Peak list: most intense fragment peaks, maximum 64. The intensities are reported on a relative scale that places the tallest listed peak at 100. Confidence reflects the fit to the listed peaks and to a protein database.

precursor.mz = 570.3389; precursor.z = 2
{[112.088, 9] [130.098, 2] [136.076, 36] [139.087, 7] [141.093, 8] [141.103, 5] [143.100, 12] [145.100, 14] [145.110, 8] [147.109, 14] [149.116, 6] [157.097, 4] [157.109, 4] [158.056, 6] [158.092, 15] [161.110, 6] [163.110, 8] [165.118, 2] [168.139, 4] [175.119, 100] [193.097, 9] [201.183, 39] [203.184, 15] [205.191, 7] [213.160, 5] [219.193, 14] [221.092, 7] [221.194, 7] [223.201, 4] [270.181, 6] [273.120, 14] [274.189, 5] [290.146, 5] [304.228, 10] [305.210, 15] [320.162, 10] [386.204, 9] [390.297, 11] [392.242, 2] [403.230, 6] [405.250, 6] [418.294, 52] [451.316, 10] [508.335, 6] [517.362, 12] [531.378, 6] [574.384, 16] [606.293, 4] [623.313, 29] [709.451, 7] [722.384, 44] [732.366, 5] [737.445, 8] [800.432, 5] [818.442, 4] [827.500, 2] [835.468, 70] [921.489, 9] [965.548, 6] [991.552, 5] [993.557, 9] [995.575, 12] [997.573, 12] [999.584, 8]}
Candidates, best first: {"[iTRAQ8plex]-LVGYLDR": "confident, 99%"}
Modifications: an iTRAQ 8-plex tag on the N-terminus | Calculated mass: 1138.6653 Da | Error: -1.8 ppm | Bond coverage: 6 of 6 | From protein: Prosaposin (PSAP, P07602) | Protein positions: 415-421 | Organism: Homo sapiens | Measured neutral mass: 1138.663 Da
Identified fragments:
{[112.088, 9] [imm. R-NH3] [130.098, 2] [?] [136.076, 36] [imm. Y] [139.087, 7] [?] [141.093, 8] [?] [141.103, 5] [?] [143.100, 12] [?] [145.100, 14] [?] [145.110, 8] [?] [147.109, 14] [?] [149.116, 6] [?] [157.097, 4] [internal VG] [157.109, 4] [y1-H2O] [158.056, 6] [?] [158.092, 15] [y1-NH3] [161.110, 6] [?] [163.110, 8] [?] [165.118, 2] [?] [168.139, 4] [?] [175.119, 100] [y1] [193.097, 9] [internal GY-CO] [201.183, 39] [?] [203.184, 15] [?] [205.191, 7] [?] [213.160, 5] [?] [219.193, 14] [?] [221.092, 7] [internal GY] [221.194, 7] [?] [223.201, 4] [?] [270.181, 6] [?] [273.120, 14] [y2-NH3] [274.189, 5] [?] [290.146, 5] [y2] [304.228, 10] [?] [305.210, 15] [whole tag] [320.162, 10] [internal VGY] [386.204, 9] [y3-NH3] [390.297, 11] [a1] [392.242, 2] [?] [403.230, 6] [y3] [405.250, 6] [?] [418.294, 52] [b1] [451.316, 10] [?] [508.335, 6] [?] [517.362, 12] [b2] [531.378, 6] [?] [574.384, 16] [b3] [606.293, 4] [y5-NH3] [623.313, 29] [y5] [709.451, 7] [a4] [722.384, 44] [y6] [732.366, 5] [?] [737.445, 8] [b4] [800.432, 5] [?] [818.442, 4] [?] [827.500, 2] [?] [835.468, 70] [?] [921.489, 9] [?] [965.548, 6] [b6] [991.552, 5] [?] [993.557, 9] [?] [995.575, 12] [?] [997.573, 12] [?] [999.584, 8] [?]}

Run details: The specimen is from Homo sapiens. Conditions of this sample: material: uterosacral ligament connective tissue. Digestion of the proteins employed trypsin. Note that the instrument was Q Exactive.